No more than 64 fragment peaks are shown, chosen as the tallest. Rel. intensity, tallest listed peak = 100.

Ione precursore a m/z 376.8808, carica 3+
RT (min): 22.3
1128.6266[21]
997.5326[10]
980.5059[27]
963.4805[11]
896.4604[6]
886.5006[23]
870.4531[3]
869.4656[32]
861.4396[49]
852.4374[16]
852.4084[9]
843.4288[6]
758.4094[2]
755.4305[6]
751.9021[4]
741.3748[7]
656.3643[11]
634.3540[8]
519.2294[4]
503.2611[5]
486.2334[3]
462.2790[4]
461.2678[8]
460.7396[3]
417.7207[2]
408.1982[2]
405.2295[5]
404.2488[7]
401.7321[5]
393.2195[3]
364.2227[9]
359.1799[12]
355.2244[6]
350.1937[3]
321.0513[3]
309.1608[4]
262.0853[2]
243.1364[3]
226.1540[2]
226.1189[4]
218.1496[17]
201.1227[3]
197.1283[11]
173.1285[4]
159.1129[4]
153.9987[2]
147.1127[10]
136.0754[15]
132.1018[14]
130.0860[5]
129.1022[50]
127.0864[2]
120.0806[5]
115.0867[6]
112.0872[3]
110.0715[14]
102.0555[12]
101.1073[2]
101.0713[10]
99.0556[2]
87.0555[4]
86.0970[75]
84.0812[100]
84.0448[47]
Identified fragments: y1+ +L = 132.10, b2+ +KP = 226.15, b4+ +VH = 462.28, b6+ +HG = 656.36, b7+ +V = 755.43, b8+ +N = 869.47, b9+ +Q = 997.53, y2-NH3+ = 243.14, b8-NH3+ = 852.44, b9-NH3+ = 980.51, a1+ = 101.11, precursor+ = 1128.63, int(HGVN) = 408.20, imm. Q-NH3 = 84.04, imm. K-NH3 = 84.08, imm. L/I = 86.10, imm. N = 87.06, imm. Q = 101.07, imm. H = 110.07
Peptide matches:
  KPVHHGVNQL - 99%
Modifications: none | Elemental formula: C50H81N17O13 | Precursor error: +0.5 ppm | Bonds covered: 6 of 9 | Species: Homo sapiens | Precursor neutral mass: 1127.621 Da

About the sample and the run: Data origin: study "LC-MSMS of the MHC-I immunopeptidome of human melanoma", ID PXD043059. Taxon: Homo sapiens. Sample preparation did not include digestion with a protease. The experiment used orbitrap as its mass spectrometer.